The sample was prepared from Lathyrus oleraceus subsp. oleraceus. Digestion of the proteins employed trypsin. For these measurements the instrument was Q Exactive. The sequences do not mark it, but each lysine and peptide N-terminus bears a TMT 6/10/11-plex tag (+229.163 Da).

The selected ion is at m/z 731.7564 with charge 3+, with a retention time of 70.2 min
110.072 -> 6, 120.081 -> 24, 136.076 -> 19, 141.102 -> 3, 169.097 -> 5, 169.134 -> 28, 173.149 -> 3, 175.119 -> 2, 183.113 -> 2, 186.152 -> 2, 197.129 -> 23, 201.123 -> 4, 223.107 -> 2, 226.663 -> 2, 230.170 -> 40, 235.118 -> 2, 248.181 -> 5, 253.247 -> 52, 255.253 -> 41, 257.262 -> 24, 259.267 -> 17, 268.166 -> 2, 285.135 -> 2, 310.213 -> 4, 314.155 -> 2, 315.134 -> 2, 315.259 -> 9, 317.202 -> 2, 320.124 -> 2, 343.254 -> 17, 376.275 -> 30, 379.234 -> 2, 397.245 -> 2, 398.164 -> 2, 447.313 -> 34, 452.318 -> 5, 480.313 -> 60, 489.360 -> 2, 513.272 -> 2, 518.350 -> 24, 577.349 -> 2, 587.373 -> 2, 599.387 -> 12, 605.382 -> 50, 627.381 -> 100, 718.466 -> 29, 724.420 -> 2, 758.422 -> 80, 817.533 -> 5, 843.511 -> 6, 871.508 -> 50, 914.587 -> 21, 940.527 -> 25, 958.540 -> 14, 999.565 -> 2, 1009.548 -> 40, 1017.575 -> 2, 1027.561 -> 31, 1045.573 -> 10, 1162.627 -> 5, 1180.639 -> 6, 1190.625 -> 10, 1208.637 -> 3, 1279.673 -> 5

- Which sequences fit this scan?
  IHFMLSSYAPVISAAK (confidence 99%)

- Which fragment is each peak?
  {"immonium H": 110.072, "immonium F": 120.081, "immonium Y": 136.076, "int. AP-CO": 141.102, "int. AP": 169.097, "int. PV-CO": 169.134, "int. LS-H2O": 183.113, "int. PV": 197.129, "int. LS": 201.123, "intact tag": 230.170, "int. APV": 268.166, "int. HF": 285.135, "int. PVI": 310.213, "a1": 315.259, "b1": 343.254, "y1": 376.275, "int. PVIS": 397.245, "y2": 447.313, "a2": 452.318, "b2": 480.313, "y3": 518.350, "y4-H2O": 587.373, "a3": 599.387, "y4": 605.382, "b3": 627.381, "y5": 718.466, "b4": 758.422, "y6": 817.533, "a5": 843.511, "b5": 871.508, "y7": 914.587, "b6-H2O": 940.527, "b6": 958.540, "a7": 1017.575, "b7-H2O": 1027.561, "b7": 1045.573, "a8": 1180.639, "b8-H2O": 1190.625, "b8": 1208.637, "b9": 1279.673}